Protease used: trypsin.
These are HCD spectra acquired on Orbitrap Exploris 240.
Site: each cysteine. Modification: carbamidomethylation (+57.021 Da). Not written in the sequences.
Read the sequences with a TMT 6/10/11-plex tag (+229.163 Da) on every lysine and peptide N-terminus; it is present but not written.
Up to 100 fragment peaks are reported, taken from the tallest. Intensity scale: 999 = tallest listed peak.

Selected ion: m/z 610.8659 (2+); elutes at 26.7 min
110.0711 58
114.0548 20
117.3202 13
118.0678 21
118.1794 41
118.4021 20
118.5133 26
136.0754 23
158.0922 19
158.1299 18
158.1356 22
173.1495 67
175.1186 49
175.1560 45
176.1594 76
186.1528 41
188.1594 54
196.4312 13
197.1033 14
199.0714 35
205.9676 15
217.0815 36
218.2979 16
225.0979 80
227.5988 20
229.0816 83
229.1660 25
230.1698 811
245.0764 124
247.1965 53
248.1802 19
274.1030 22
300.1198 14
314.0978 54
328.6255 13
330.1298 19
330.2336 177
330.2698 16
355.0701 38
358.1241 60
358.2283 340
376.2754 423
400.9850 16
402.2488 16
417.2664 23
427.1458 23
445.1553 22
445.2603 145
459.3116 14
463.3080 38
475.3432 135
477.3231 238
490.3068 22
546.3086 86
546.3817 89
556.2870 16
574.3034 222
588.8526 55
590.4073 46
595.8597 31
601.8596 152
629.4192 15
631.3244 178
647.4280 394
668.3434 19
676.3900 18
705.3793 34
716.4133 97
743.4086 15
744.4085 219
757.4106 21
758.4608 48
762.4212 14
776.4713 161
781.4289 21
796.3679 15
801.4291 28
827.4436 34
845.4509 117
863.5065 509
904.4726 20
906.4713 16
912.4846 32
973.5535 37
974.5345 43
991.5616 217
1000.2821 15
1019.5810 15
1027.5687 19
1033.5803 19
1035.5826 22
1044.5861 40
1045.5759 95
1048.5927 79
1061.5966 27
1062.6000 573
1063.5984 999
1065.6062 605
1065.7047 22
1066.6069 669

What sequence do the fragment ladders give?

The precursor has m/z 610.8659 and charge 2+, which gives a neutral mass of 1219.717 Da.

Stepping through the y ions from the C-terminus, beginning from water plus a proton (19.018):
y1 376.2754: +357.2576 = K(+229.16)
y2 477.3231: +101.0477 = T
y3 590.4073: +113.0842 = L/I
y4 647.4280: +57.0207 = G
y5 776.4713: +129.0433 = E
y6 863.5065: +87.0352 = S
Mass difference, last y ion to MH+: 357.22 = Q with the terminal +229.16

b series | from N-terminus | start H+ (1.007):
b1 358.2283: +357.2210 = Q with the terminal +229.16
b2 445.2603: +87.0320 = S
b3 574.3034: +129.0431 = E
b4 631.3244: +57.0210 = G
b5 744.4085: +113.0841 = L/I
b6 845.4509: +101.0424 = T
Last b ion to MH+ minus water: 357.26 = K(+229.16)

Peptide matched to the spectrum: QSEGLTK, computed mass 1219.718 Da. The ladders do not distinguish L from I.

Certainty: firm
Fragment ions:
230.1698	intact tag
274.1030	internal SEG
330.2336	a1
358.2283	b1
376.2754	y1
417.2664	a2
445.2603	b2
459.3116	y2-H2O
477.3231	y2
546.3086	a3
556.2870	b3-H2O
574.3034	b3
590.4073	y3
601.8596	p-H2O(2+)
629.4192	y4-H2O
631.3244	b4
647.4280	y4
716.4133	a5
744.4085	b5
758.4608	y5-H2O
776.4713	y5
827.4436	b6-H2O
845.4509	b6
863.5065	y6